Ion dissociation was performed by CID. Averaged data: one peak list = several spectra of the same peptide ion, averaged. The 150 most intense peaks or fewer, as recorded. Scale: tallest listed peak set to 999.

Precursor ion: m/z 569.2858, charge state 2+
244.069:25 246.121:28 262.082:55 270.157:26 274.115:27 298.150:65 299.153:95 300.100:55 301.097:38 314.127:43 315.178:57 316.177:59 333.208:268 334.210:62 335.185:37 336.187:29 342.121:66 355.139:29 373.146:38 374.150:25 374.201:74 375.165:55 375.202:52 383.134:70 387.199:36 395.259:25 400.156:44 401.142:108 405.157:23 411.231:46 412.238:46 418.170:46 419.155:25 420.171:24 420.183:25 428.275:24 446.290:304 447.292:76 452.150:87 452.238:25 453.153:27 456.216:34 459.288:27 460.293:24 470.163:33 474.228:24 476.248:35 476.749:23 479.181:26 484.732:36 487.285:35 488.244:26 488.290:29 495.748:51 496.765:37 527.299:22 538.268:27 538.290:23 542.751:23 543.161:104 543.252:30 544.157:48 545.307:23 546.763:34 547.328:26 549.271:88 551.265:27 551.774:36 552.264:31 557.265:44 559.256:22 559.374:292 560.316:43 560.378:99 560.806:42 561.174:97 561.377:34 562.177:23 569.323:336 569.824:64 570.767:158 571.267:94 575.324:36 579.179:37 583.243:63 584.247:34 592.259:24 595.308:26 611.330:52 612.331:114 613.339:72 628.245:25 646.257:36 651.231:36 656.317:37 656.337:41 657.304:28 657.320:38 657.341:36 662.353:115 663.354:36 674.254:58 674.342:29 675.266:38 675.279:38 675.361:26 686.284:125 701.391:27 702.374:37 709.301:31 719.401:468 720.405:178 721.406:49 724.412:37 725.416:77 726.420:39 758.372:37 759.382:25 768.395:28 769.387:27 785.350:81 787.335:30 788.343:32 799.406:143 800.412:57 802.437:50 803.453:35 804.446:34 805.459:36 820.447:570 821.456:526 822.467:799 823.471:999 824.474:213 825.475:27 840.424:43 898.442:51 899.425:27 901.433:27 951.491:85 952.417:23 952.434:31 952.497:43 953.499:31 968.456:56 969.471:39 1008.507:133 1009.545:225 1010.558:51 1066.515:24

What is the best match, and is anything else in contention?
EGMTC(cam)IISVK, probability 99%

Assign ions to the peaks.
y7 at 820.447, y7 iso1 at 821.456, y6 at 719.401, y4 at 446.290, y5 at 559.374, y3 at 333.208, y6 iso1 at 720.405, y9 at 1008.507, b4-H2O at 401.142, y5 iso1 at 560.378, b5-H2O at 561.174, y8 at 951.491, y4 iso1 at 447.292, y3 iso1 at 334.210, y3-NH3 at 316.177, b6-H2O at 674.254, TC(cam)I internal at 375.165, b3-H2O at 300.100, y9-H2O++ at 495.748, y7-H2O at 802.437, y6 iso2 at 721.406, y8 iso1 at 952.497, b6-H2O iso1 at 675.266, y6-NH3 at 702.374, b5 at 579.179, C(cam)II internal at 387.199, y8++ at 476.248, y7-H2O iso1 at 803.453, y7-H2O iso2 at 804.446, y5 iso2 at 561.377, y8 iso2 at 953.499, b7-H2O at 787.335, y6-H2O at 701.391, TC(cam)II internal at 488.244, b4 at 419.155, C(cam)IIS internal at 474.228, y4-H2O at 428.275, y8++ iso1 at 476.749, b5-H2O iso1 at 562.177

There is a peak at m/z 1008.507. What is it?
m/z 1008.507 is identified as y9, representing the last 9 residues (GMTCIISVK), charge 1+.

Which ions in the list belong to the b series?
b4 and b5.